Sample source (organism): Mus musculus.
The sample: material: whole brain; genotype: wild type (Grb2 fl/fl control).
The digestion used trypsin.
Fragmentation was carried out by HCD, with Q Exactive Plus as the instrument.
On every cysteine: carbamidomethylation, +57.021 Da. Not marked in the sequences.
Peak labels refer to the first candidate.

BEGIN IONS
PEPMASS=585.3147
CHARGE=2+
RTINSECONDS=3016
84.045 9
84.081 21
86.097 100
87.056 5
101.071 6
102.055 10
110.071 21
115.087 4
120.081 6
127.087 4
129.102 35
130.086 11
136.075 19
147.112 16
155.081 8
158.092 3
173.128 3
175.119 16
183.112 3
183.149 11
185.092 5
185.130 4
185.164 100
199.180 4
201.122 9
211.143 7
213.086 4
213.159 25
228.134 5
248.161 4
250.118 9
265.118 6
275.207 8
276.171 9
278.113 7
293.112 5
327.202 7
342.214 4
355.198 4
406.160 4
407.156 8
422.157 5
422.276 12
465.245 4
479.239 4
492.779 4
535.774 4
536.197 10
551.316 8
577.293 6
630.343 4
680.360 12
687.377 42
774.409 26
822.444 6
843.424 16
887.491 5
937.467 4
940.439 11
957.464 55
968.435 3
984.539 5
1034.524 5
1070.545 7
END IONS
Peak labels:
y1 +K	147.112
y2 +K	275.207
y3 +F	422.276
y4 +E	551.316
y5 +E	680.360
y6 +Y	843.424
y7 +N	957.464
y7^2+	479.239
y8 +I	1070.545
y8^2+	535.774
b2 +VI	213.159
b3 +N	327.202
y1-H2O	129.102
y1-NH3	130.086
y7-NH3	940.439
a2	185.164
internal-IN	228.134
internal-NY-CO	250.118
internal-YE-CO	265.118
internal-FK	276.171
internal-NY	278.113
internal-YE	293.112
internal-EEF	406.160
internal-NYE	407.156
internal-YEE	422.157
internal-NYEE	536.197
imm. E-H2O	84.045
imm. K-NH3	84.081
imm. L/I	86.097
imm. N	87.056
imm. E	102.055
imm. F	120.081
imm. Y	136.075
Peptide: VINYEEFKK
P(correct): 99%
Lower-ranked matches: none close
Modified residues: none | Molecular formula: C55H84N12O16 | Calculated mass: 1168.6128 Da | Precursor mass error: +1.7 ppm | Intensity explained: 71% | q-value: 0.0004 | Taxon: Mus musculus